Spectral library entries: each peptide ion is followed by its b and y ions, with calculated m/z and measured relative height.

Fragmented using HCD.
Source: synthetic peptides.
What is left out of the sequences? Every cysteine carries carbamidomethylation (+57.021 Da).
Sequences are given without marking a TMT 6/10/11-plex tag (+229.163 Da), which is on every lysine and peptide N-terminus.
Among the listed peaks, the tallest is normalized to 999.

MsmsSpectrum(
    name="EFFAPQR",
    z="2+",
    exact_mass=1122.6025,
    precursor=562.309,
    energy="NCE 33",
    peakList={175.119: (929, "y1"), 303.178: (20, "y2"), 359.213: (480, "b1"), 383.206: (759, "y6++"), 400.230: (200, "y3"), 471.267: (120, "y4"), 506.281: (270, "b2"), 618.336: (160, "y5"), 653.350: (529, "b3"), 724.387: (999, "b4"), 765.404: (310, "y6"), 821.440: (30, "b5"), 949.498: (160, "b6")}
)

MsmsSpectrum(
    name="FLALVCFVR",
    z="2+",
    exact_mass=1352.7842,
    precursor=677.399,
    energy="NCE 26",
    peakList={175.119: (999, "y1"), 377.239: (899, "b1"), 421.256: (120, "y3"), 490.323: (629, "b2"), 561.360: (410, "b3"), 581.286: (120, "y4"), 674.444: (509, "b4"), 680.355: (280, "y5"), 773.512: (579, "b5"), 793.439: (290, "y6"), 864.476: (779, "y7"), 933.543: (330, "b6"), 977.560: (979, "y8"), 1080.611: (350, "b7"), 1179.680: (539, "b8")}
)

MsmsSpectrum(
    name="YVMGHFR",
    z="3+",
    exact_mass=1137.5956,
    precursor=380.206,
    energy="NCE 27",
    peakList={175.119: (120, "y1"), 230.127: (450, "y3++"), 258.638: (200, "y4++"), 322.187: (420, "y2"), 324.158: (90, "y5++"), 373.692: (10, "y6++"), 393.234: (619, "b1"), 409.215: (30, "b5++"), 459.246: (250, "y3"), 492.302: (999, "b2"), 516.268: (799, "y4"), 623.342: (130, "b3"), 647.308: (200, "y5"), 680.364: (270, "b4"), 746.377: (40, "y6")}
)

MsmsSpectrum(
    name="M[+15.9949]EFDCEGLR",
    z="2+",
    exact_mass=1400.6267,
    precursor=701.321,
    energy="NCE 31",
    peakList={175.119: (320, "y1"), 345.224: (420, "y3"), 377.206: (90, "b1"), 474.267: (10, "y4"), 506.248: (80, "b2"), 634.298: (999, "y5"), 653.317: (50, "b3"), 749.325: (60, "y6"), 768.344: (290, "b4"), 896.393: (160, "y7"), 928.374: (50, "b5"), 1025.436: (190, "y8"), 1057.417: (150, "b6"), 1114.438: (130, "b7"), 1227.522: (90, "b8")}
)